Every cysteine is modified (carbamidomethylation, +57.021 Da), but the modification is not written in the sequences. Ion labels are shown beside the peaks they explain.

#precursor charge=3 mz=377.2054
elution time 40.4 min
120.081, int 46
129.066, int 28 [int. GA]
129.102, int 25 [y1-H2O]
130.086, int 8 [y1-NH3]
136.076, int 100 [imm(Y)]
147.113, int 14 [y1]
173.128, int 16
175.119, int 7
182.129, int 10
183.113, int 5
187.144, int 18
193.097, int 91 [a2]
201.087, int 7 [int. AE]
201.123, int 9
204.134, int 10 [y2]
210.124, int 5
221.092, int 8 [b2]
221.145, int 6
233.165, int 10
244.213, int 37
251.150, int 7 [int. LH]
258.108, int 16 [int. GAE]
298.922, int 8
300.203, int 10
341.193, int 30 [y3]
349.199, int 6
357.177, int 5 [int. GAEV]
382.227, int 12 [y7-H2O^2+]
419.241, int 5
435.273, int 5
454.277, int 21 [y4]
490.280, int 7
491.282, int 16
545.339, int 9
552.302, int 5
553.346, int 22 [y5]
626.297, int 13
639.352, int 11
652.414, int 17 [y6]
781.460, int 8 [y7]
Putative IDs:
  GYGAEVVLHGK (very high, 99%)
PTMs: none | Chemical formula: C51H80N14O15 | Calculated mass: 1128.5928 Da | Mass error: +1.4 ppm | Share of listed intensity explained: 62% | Bonds covered: 8 of 10 | Precursor neutral mass: 1128.594 Da | Residues the ladder does not order: G1-Y2, G3-A4

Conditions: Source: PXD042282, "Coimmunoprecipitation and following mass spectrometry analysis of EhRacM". Sample: Entamoeba histolytica HM-1:IMSS. Conditions of this sample: strain: HM-1:IMSS; material: trophozoites; genotype: HA-EhRacM overexpression; treatment: DSP crosslinking; medium: BIS medium; extract: anti-HA co-immunoprecipitation eluate. Digestion enzyme: trypsin. The instrument used was Orbitrap Fusion Lumos.